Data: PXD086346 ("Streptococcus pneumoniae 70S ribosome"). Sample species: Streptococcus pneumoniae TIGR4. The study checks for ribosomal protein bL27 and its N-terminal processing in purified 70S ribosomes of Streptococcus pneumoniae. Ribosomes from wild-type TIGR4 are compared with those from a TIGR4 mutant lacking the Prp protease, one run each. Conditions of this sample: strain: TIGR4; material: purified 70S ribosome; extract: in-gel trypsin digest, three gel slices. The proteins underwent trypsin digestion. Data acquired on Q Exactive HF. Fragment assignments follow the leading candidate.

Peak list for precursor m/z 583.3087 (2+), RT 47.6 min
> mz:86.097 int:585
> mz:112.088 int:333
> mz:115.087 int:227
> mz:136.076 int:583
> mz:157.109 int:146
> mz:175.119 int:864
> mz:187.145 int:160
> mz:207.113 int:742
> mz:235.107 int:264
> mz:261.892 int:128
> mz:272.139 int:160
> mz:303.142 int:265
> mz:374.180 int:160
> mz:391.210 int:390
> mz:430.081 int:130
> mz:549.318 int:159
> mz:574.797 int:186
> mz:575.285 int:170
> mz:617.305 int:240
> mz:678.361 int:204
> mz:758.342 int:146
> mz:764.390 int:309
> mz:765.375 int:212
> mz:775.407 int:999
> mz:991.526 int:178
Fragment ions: imm(L/I) (86.097) | imm(R-NH3) (112.088) | imm(Y) (136.076) | y1-H2O (157.109) | y1 (175.119) | a2 (207.113) | b2 (235.107) | y2-NH3 (272.139) | b3-NH3 (374.180) | b3 (391.210) | y4 (549.318) | prec-NH3++ (574.797) | b5 (617.305) | y5 (678.361) | y6 (775.407)
Sequence: AYRPEFINR
Confidence: 99%
Theoretical neutral mass: 1164.6040 Da; Protein: ATP-dependent Clp protease, ATP-binding subunit (SP_2194, A0A0H2USJ7); Position in protein: 700-708; Order not fixed by the main ion series: A1-Y2, F6-N8